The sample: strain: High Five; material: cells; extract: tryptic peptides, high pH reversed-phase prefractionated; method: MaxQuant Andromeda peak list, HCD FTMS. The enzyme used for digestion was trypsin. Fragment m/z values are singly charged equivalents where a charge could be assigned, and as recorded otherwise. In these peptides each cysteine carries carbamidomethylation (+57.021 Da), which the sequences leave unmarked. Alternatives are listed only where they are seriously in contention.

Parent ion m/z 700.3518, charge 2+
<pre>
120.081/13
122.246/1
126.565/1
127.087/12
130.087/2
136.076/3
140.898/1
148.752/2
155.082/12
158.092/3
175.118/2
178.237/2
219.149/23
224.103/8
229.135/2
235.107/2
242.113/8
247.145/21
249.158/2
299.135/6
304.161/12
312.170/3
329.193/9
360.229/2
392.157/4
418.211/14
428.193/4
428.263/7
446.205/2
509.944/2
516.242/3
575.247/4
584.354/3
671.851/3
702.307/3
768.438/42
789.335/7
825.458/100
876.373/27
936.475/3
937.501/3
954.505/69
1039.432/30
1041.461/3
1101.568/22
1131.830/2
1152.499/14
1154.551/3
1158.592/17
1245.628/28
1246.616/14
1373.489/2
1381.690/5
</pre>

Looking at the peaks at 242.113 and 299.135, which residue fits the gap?
The residue mass of glycine (G) is 57.021, which matches the gap of 57.022.

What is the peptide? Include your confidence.
GPSGFEGPSGVVGPR
How sure: high, 99%

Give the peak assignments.
175.118 -> y1 | 329.193 -> y3 | 428.263 -> y4 | 584.354 -> y6 | 768.438 -> y8 | 825.458 -> y9 | 954.505 -> y10 | 1101.568 -> y11 | 1158.592 -> y12 | 1245.628 -> y13 | 155.082 -> b2 | 242.113 -> b3 | 299.135 -> b4 | 446.205 -> b5 | 575.247 -> b6 | 158.092 -> y1-NH3 | 312.170 -> y3-NH3 | 224.103 -> b3-H2O | 428.193 -> b5-H2O | 127.087 -> a2 | 418.211 -> a5 | 120.081 -> imm F

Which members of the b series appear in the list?
b2, b3, b4, b5 and b6.